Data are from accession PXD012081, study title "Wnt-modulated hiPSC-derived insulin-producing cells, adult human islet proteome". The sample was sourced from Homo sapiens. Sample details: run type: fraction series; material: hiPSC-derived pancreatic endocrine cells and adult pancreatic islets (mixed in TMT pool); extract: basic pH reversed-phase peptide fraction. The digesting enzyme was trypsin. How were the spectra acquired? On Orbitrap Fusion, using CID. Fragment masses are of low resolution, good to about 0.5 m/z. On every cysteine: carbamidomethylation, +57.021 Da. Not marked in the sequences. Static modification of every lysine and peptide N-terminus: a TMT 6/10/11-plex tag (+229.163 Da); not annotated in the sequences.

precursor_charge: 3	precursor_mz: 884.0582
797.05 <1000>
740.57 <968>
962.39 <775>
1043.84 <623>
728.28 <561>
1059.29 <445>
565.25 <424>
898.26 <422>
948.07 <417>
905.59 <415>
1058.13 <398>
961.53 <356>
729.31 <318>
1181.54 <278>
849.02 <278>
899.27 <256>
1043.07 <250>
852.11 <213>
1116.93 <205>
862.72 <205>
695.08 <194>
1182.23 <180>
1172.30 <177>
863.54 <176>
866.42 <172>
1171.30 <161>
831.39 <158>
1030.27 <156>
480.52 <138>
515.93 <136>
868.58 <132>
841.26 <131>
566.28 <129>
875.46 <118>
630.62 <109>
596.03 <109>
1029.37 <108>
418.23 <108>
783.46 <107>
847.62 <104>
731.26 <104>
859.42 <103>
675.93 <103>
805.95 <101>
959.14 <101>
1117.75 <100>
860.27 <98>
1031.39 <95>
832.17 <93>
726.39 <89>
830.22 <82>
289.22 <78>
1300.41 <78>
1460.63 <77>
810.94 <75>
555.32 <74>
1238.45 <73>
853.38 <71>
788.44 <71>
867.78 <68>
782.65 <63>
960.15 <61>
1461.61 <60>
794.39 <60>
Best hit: TSHSSTEACCELCGLYFENR
Reliability: 99%
Not ruled out: -
Precursor mass error: +2.5 ppm
Intensity explained: 58%
Bond coverage: 15 of 19
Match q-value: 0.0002
Source protein: Protein Wiz (WIZ, O95785)
Neutral mass: 2649.153 Da
Fragment ions:
y2+ 289.22
b2+ or y3+ 418.23
b7++ 480.52
b8++ 515.93
b3+ 555.32
y4+ 565.25
y4+ iso1 566.28
b9++ 596.03
b10++ 675.93
y5+ 728.28
y11++ or b11-H2O++ 731.26
b11++ 740.57
b12++ 797.05
y12++ 810.94
b6+ 830.22
y6+ 841.26
b13-H2O++ 867.78
y7+ 898.26
y7+ iso1 899.27
b14++ 905.59
y15++ 961.53
b15++ 962.39
b16++ 1043.84
y18++ or b17++ 1116.93
b18++ 1181.54
b19++ 1238.45
y10+ 1300.41
y11+ 1460.63